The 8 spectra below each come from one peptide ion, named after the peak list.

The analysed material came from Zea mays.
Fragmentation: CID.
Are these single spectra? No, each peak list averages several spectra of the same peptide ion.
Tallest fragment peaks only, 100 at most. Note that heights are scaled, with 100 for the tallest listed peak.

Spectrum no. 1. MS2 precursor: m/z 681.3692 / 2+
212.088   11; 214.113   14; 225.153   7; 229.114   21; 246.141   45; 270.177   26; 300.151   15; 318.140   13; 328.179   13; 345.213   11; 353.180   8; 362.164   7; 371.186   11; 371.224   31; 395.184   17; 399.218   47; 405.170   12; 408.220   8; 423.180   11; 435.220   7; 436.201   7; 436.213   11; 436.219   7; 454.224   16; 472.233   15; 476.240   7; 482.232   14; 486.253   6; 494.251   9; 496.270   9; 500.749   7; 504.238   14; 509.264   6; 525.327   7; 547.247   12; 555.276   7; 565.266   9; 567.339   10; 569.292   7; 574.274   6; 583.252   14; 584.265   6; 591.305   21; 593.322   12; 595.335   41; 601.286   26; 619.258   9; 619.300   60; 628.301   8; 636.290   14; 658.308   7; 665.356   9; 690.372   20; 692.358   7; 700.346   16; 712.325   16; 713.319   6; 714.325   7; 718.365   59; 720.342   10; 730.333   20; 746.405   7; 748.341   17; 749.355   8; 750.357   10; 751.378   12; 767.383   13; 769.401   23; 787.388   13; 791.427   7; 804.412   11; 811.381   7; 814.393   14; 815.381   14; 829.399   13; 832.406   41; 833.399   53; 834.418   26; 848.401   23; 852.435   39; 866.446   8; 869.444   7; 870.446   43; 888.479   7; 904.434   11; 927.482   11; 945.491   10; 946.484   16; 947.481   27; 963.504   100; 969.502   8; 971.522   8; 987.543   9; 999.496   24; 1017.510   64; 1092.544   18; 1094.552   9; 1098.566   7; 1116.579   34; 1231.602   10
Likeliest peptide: GLVEPVSSTFVNL (prob. 99%)
Fragment annotation: 229.11 = y2-17 | 246.14 = y2 | 270.18 = b3 | 328.18 = y3-17 | 345.21 = y3 | 371.19 = internal PVSS | 371.22 = a4 | 399.22 = b4 | 423.18 = internal SSTF | 435.22 = internal STFV | 472.23 = internal PVSST | 496.27 = b5 | 567.34 = a6 | 593.32 = y5 | 595.34 = b6 | 619.30 = internal PVSSTF | 750.36 = y7-17 | 767.38 = y7 | 769.40 = b8 | 852.44 = b9-18 | 866.45 = y8 | 870.45 = b9 | 945.49 = y9-18 | 946.48 = y9-17 | 963.50 = y9 | 999.50 = b10-18 | 1017.51 = b10 | 1092.54 = y10 | 1098.57 = b11-18 | 1116.58 = b11

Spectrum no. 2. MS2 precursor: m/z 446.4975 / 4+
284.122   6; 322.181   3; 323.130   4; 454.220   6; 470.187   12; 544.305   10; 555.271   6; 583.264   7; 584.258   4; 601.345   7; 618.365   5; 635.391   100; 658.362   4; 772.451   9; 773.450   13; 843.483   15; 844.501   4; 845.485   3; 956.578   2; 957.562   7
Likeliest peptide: EGPGELLMLAHPLHLR (prob. 99%)
Fragment annotation: 284.12 = b3 | 322.18 = internal LAH | 323.13 = b4-18 | 470.19 = b5 | 544.31 = y9(2+) | 555.27 = a6 | 583.26 = b6 | 584.26 = b6 iso1 | 618.37 = y5-17 | 635.39 = y5 | 772.45 = y6 | 843.48 = y7 | 844.50 = y7 iso1 | 956.58 = y8

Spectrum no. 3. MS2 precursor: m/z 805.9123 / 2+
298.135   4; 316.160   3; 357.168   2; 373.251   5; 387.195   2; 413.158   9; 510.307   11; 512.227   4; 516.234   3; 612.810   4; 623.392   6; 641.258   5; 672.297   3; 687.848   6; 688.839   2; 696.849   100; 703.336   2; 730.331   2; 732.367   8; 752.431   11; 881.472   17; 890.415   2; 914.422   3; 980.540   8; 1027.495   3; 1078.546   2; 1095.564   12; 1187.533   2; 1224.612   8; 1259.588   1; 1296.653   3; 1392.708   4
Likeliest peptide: FAPAEDVEELHVVR (prob. 99%)
Fragment annotation: 298.14 = internal PAE | 316.16 = b3 | 373.25 = y3 | 387.20 = b4 | 413.16 = internal PAED | 510.31 = y4 | 512.23 = internal PAEDV | 516.23 = b5 | 612.81 = y10(2+) | 623.39 = y5 | 687.85 = y12-18(2+) | 696.85 = y12(2+) | 730.33 = b7 | 732.37 = y13(2+) | 752.43 = y6 | 881.47 = y7 | 980.54 = y8 | 1078.55 = y9-17 | 1095.56 = y9 | 1224.61 = y10 | 1392.71 = y12

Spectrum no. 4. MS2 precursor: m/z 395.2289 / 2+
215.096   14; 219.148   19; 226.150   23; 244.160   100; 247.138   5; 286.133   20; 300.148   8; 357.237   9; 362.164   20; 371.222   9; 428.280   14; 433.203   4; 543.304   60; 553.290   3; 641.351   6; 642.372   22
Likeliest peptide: FVDAIPK (prob. 99%)
Fragment annotation: 215.10 = internal VD | 219.15 = a2 | 226.15 = y2-18 | 244.16 = y2 | 247.14 = b2 | 286.13 = internal VDA | 300.15 = internal DAI | 357.24 = y3 | 362.16 = b3 | 428.28 = y4 | 433.20 = b4 | 543.30 = y5 | 642.37 = y6

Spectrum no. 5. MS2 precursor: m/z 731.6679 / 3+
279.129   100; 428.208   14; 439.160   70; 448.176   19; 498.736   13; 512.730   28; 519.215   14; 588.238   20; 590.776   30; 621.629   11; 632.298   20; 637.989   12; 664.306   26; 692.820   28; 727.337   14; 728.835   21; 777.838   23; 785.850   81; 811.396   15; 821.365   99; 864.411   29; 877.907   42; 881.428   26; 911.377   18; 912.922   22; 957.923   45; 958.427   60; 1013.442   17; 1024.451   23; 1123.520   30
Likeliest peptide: EVHHFC[+57.0215]TLVGFGADAIC[+57.0215]PY (prob. 99%)
Fragment annotation: 279.13 = y2 | 439.16 = y3 | 512.73 = b8(2+) | 590.78 = b10(2+) | 664.31 = b11(2+) | 692.82 = b12(2+) | 785.85 = b14(2+) | 821.37 = b15(2+) | 877.91 = b16(2+) | 911.38 = b7 | 957.92 = b17(2+) | 958.43 = b17(2+) iso1 | 1013.44 = y9 | 1024.45 = b8 | 1123.52 = b9

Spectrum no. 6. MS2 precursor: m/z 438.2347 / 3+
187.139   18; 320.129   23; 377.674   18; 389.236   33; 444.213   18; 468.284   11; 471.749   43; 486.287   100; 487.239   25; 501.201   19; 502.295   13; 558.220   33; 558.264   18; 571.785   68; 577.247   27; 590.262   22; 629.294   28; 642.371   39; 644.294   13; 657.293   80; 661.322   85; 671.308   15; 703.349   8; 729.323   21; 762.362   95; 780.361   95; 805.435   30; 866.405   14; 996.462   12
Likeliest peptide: GLAEHYGVPIEK (prob. 99%)
Fragment annotation: 389.24 = y3 | 468.28 = y4-18 | 471.75 = y8(2+) | 486.29 = y4 | 501.20 = internal AEHY | 571.79 = y10(2+) | 642.37 = y6 | 671.31 = b6 | 805.44 = y7

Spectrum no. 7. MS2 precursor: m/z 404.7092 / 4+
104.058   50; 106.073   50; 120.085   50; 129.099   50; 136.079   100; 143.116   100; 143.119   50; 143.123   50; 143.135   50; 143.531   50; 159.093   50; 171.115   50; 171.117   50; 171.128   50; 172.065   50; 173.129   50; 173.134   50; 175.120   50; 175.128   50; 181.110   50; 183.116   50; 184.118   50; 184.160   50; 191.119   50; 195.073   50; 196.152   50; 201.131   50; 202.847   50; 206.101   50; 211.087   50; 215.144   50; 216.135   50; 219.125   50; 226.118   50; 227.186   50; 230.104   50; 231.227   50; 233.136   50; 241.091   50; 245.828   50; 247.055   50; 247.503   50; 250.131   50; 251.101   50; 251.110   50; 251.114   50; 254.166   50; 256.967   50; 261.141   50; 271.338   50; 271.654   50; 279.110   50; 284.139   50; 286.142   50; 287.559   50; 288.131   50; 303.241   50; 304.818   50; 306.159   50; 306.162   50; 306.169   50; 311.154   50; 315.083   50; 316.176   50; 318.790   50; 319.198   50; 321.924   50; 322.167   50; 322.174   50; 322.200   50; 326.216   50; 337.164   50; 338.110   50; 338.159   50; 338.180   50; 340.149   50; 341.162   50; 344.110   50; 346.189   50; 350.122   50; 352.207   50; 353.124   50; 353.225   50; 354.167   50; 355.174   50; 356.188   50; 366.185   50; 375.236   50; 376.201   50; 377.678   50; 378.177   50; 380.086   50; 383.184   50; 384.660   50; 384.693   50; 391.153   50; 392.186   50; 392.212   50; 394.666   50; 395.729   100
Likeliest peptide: FVEFGN[+0.9840]ITSAKVM[+15.9949]R (prob. 90%)
Fragment annotation: 120.09 = a1 | 175.12 = y1 | 322.17 = y2 | 346.19 = y9(3+) | 376.20 = b3 | 395.73 = y7-18(2+)

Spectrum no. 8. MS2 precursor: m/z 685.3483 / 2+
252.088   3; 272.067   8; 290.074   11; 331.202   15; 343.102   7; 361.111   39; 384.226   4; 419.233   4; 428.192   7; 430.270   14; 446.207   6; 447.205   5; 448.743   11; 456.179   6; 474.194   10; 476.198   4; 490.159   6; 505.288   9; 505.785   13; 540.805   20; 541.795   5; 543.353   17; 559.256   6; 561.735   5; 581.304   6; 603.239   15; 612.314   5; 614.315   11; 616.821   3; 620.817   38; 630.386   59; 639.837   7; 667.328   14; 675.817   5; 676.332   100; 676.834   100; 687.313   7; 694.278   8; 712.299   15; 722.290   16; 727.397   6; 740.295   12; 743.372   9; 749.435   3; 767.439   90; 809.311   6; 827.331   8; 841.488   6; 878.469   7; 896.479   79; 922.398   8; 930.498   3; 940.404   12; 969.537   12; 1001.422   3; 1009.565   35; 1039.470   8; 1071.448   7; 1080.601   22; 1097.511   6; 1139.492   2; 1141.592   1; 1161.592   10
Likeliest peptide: EC[+57.0215]AIEHSIVGVR (prob. 99%)
Fragment annotation: 272.07 = b2-18 | 290.07 = b2 | 331.20 = y3 | 343.10 = b3-18 | 361.11 = b3 | 384.23 = y7(2+) | 430.27 = y4 | 446.21 = a4 | 448.74 = y8(2+) | 456.18 = b4-18 | 474.19 = b4 | 505.29 = y9(2+) | 540.81 = y10(2+) | 543.35 = y5 | 603.24 = b5 | 620.82 = y11(2+) | 630.39 = y6 | 676.33 = precursor-18(2+) | 676.83 = precursor-17(2+) | 712.30 = a6 | 722.29 = b6-18 | 740.30 = b6 | 749.44 = y7-18 | 767.44 = y7 | 809.31 = b7-18 | 827.33 = b7 | 878.47 = y8-18 | 896.48 = y8 | 922.40 = b8-18 | 940.40 = b8 | 1009.57 = y9 | 1039.47 = b9 | 1080.60 = y10